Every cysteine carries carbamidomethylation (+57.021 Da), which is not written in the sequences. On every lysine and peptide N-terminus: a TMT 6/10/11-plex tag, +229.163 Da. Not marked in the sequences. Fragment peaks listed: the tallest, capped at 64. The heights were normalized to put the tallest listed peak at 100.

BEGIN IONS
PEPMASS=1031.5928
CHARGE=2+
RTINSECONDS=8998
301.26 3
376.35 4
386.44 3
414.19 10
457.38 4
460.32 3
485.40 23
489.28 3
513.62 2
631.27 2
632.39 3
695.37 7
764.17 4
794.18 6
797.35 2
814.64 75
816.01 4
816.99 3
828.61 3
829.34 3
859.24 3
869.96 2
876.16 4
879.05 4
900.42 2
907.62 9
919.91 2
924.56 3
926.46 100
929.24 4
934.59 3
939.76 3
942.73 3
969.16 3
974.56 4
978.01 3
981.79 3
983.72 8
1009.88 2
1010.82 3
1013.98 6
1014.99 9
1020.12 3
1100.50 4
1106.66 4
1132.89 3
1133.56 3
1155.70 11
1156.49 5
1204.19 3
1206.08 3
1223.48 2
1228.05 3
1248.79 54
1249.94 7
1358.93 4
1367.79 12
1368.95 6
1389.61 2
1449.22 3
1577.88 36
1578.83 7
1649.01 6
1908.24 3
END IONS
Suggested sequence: ALAPLPDLLDPQETIAR, probability 0.99
Mods: only the fixed ones | Chemical formula: C90[13C]4H157N22[15N]O28 | Calculated mass: 2061.1673 Da | Matched intensity: 51% | Backbone bonds with an ion: 7 of 16 | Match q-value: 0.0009 | Organism: Paratrimastix pyriformis | Peptide ends: one end was not made by the enzyme | Residues the ladder does not order: P4-L5, P6-D7, L8-D10, P11-E13, T14-R17
Peak annotations:
- b1+, 301.26
- a2+, 386.44
- b2+, 414.19
- a3+, 457.38
- y4+, 460.32
- b3+, 485.40
- y7+, 814.64
- y15-H2O++, 816.01
- b7+, 907.62
- y10+, 1155.70
- b10+, 1248.79
- b10+ M+1, 1249.94
- y12+, 1367.79
- y12+ M+1, 1368.95
- y14+, 1577.88
- y14+ M+1, 1578.83
- y15+, 1649.01

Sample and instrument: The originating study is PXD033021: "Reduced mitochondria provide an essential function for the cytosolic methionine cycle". Sample species: Paratrimastix pyriformis. Sample details: material: cells; tmt channels: differential centrifugation subcellular fractions (LOPIT). The proteins were cleaved with trypsin. MS/MS on Orbitrap Fusion, fragmentation by CID. Expect fragment mass errors of up to 0.5 m/z.